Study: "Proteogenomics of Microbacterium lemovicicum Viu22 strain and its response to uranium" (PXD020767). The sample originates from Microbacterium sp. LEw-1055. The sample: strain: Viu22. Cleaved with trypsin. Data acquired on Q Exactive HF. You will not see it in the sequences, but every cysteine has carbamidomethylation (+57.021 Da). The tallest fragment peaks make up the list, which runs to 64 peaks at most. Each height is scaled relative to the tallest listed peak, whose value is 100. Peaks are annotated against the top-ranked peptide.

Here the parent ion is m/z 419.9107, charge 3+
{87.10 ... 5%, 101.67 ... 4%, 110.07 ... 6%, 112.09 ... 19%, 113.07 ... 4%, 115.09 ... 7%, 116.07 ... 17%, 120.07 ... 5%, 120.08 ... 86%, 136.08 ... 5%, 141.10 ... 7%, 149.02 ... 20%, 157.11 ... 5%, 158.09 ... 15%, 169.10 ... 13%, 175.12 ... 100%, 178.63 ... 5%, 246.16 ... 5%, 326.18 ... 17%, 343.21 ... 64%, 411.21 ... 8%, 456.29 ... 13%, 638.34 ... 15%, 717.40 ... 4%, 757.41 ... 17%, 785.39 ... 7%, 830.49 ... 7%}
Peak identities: 175.12 -> y1 | 120.08 -> F immonium | 343.21 -> y3 | 112.09 -> R-17 immonium | 326.18 -> y3-17 | 158.09 -> y1-17 | 638.34 -> b6-17 | 456.29 -> y4 | 169.10 -> int(PA) | 411.21 -> b3-17 | 141.10 -> int(PA-28) | 830.49 -> y8 | 246.16 -> y2 | 157.11 -> b2(2+) | 717.40 -> y7
Candidates:
1. RRDLGGFLPAR	high
Modifications: none; Elemental formula: C55H92N20O14; Error: +0.1 ppm; Share of listed intensity explained: 79%; Bond coverage: 7 of 10; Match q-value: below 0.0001; Observed mass: 1256.710 Da